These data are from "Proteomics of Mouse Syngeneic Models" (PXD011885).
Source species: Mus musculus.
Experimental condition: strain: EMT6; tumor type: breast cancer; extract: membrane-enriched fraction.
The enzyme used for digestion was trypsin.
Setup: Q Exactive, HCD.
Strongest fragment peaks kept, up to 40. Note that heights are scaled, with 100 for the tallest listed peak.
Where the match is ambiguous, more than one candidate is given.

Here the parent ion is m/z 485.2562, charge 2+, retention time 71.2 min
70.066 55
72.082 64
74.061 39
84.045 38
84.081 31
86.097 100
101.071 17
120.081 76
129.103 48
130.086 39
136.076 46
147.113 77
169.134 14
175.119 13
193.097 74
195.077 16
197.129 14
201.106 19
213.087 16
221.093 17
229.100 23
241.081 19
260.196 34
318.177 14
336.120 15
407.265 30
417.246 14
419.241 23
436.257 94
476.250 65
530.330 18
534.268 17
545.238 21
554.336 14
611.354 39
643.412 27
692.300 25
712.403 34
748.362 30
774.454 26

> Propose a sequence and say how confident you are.
QETGFFLK (prob. 99%)

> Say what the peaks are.
y(1) at 147.113, y(2) at 260.196, y(3) at 407.265, y(4) at 554.336, y(5) at 611.354, y(6) at 712.403, y(1)-H2O at 129.103, y(1)-NH3 at 130.086, b(2)-NH3 at 241.081, b(5)-H2O at 545.238, b(6)-H2O at 692.300, a(1) at 101.071, precursor-H2O++ at 476.250, imm(T) at 74.061, imm(E-H2O) at 84.045, imm(K-NH3) at 84.081, imm(L/I) at 86.097, imm(F) at 120.081